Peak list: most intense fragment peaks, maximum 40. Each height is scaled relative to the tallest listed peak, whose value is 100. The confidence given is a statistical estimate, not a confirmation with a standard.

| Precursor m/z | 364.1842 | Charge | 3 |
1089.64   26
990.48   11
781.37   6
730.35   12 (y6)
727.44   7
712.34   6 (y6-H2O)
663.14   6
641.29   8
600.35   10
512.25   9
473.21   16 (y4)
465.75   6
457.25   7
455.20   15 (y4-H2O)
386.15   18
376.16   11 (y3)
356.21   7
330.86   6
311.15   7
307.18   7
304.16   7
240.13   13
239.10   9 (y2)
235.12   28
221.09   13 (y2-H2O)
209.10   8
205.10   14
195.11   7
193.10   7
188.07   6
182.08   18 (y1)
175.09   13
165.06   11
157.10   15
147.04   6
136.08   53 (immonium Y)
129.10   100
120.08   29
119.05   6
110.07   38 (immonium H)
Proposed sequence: KTMEKPHGY (confidence 99%)
Elemental formula: C48H75N13O14S | Precursor mass error: +2.8 ppm | Backbone bonds with an ion: 5 of 8 | Protein match: Telomerase protein component 1 (TEP1, Q99973) | Taxon: Homo sapiens | Precursor neutral mass: 1089.531 Da

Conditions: The biological source of the sample is Homo sapiens. Conditions of this sample: material: primary tumor tissue (colon); clinical group: colorectal adenocarcinoma; extract: HLA class I peptides (W6/32 immunoprecipitation). No protease digestion was performed before the peptides were measured. Which instrument? Orbitrap Ascend.